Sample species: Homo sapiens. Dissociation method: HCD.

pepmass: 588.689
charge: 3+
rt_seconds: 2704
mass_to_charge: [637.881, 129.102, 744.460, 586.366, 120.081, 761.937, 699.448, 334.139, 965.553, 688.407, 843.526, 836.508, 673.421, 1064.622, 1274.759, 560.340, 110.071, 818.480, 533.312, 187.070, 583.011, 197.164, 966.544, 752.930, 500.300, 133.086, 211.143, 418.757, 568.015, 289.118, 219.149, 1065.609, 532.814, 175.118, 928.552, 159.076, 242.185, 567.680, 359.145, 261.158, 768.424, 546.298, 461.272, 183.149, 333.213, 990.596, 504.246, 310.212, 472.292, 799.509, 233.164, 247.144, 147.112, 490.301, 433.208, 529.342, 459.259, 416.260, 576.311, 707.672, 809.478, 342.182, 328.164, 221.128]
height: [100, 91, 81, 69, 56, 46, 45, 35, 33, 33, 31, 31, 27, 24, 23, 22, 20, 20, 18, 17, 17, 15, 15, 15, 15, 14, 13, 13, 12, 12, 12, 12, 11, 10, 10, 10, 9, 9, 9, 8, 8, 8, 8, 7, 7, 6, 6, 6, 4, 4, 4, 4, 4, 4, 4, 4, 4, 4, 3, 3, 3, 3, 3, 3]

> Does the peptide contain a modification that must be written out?
Negative.

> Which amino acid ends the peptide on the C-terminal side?
Arginine (R).

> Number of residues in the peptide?
Length: 15 residues.

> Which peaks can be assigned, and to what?
y1 +R at 175.118 | y3 +QI at 416.260 | y4 +L at 529.342 | y5 +G at 586.366 | y6 +L at 699.448 | y7 +H at 836.508 | y7(2+) at 418.757 | y8 +E at 965.553 | y9 +V at 1064.622 | y9(2+) at 532.814 | y11 +PI at 1274.759 | y11(2+) at 637.881 | y12(2+) +T at 688.407 | y13(2+) +F at 761.937 | y14(2+) +I at 818.480 | b2 +KI at 242.185 | b4 +FT at 490.301 | b7 +PIV at 799.509 | b8 +E at 928.552 | b9 +H at 1065.609 | b9(2+) at 533.312 | y13-H2O(2+) at 752.930 | y14-H2O(2+) at 809.478 | b4-H2O at 472.292 | p-NH3(3+) at 583.011 | int PI-CO at 183.149 | int PI at 211.143 | int IF-CO at 233.164 | int IF at 261.158 | int PIV at 310.212 | int IFTP at 459.259 | int PIVEH at 576.311 | Imm-H at 110.071 | Imm-F at 120.081

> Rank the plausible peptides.
KIFTPIVEHLGLQIR
Confidence: 99%